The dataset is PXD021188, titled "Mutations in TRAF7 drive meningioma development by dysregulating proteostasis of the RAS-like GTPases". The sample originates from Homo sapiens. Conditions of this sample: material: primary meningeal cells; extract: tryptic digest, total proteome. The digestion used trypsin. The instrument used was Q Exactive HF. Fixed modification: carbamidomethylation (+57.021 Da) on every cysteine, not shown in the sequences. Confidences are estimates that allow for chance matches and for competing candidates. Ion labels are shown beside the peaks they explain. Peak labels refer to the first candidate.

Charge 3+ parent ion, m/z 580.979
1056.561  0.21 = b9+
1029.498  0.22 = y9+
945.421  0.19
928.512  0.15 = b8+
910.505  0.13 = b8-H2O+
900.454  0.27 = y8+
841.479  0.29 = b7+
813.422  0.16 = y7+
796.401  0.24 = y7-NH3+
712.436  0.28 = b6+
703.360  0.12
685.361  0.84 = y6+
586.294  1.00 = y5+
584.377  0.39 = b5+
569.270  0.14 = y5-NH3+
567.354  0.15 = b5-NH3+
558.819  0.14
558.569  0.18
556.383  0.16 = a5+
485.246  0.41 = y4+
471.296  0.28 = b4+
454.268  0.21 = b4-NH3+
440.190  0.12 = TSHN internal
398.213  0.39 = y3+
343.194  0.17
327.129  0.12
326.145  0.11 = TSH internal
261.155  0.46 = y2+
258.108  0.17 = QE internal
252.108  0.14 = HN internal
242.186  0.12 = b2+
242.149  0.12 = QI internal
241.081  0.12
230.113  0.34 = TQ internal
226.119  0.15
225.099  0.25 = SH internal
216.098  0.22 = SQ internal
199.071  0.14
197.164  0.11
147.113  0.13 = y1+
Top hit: KLTQIQESQVTSHNK (confidence 99%)
Modifications: none
Elemental formula: C73H125N23O26
Taxon: Homo sapiens
Precursor neutral mass: 1739.915 Da